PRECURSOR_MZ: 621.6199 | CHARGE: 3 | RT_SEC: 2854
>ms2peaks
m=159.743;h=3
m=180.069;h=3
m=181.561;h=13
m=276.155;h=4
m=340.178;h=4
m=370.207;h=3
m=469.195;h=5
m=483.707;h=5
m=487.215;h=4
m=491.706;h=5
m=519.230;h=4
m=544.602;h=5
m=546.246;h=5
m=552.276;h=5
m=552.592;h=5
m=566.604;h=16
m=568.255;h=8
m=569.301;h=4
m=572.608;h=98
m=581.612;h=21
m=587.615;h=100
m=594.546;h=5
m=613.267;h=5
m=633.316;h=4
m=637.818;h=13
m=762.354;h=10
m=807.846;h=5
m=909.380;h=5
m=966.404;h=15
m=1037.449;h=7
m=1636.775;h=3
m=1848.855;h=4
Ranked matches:
1) QLQQAQEAGM[Oxidation]EEEVEK 99%
PTMs: oxidation on M10; Elemental formula: C75H123N21O32S; Calculated mass: 1861.8364 Da; Backbone bonds with an ion: 8 of 15; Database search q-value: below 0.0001; Source protein: Flap endonuclease 1 (Fen1, P39749); Residues: 108-123; Organism: Mus musculus; Precursor neutral mass: 1861.838 Da; Stretches of unproven order: Q1-Q3, Q4-A5, Q6-E7, E12-V14, E15-K16
Fragment annotation:
966.40 → y8
762.35 → y6
1037.45 → y9
483.71 → y8^2
552.28 → b5-17
909.38 → y7
633.32 → y5
519.23 → y9^2
569.30 → b5
276.16 → y2
370.21 → b3

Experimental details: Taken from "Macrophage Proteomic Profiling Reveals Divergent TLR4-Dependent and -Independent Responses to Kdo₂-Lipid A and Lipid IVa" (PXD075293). Organism of origin: Mus musculus. The sample: strain: immortalized bone-marrow-derived macrophages (iBMDM); material: cells; genotype: wild type; treatment: Pam3CSK4 priming then transfected Kdo2-lipid A (double stimulation); time: 6 h priming then 24 h transfection. The digestion used trypsin. Spectra were recorded on LTQ Orbitrap Elite using HCD fragmentation.